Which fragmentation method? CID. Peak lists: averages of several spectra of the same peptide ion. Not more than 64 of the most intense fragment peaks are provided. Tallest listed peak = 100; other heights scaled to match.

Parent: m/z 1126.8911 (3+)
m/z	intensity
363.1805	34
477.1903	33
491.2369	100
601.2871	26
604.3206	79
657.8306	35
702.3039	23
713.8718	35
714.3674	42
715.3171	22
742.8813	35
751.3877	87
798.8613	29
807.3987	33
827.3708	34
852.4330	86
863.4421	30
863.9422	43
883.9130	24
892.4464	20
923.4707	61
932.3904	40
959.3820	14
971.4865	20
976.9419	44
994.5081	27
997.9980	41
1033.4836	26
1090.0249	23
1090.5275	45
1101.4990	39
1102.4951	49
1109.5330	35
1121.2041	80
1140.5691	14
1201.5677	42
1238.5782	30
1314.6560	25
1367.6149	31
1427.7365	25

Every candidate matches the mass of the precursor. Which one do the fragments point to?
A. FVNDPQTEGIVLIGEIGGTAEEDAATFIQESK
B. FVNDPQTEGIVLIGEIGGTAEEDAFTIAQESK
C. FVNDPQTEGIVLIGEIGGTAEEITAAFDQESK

Answer A: FVNDPQTEGIVLIGEIGGTAEEDAATFIQESK.

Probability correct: 99%
Peak assignments: 363.1805 -> y3, 491.2369 -> y4, 604.3206 -> y5, 751.3877 -> y6, 798.8613 -> y15++, 827.3708 -> y16++, 852.4330 -> y7, 883.9130 -> y17++, 923.4707 -> y8, 976.9419 -> y19++, 994.5081 -> y9, 1033.4836 -> y20++, 1090.0249 -> y21++, 1090.5275 -> y21++ 13C, 1101.4990 -> b10, 1102.4951 -> b10 13C, 1109.5330 -> y10, 1121.2041 -> parent-NH3+++, 1238.5782 -> y11, 1367.6149 -> y12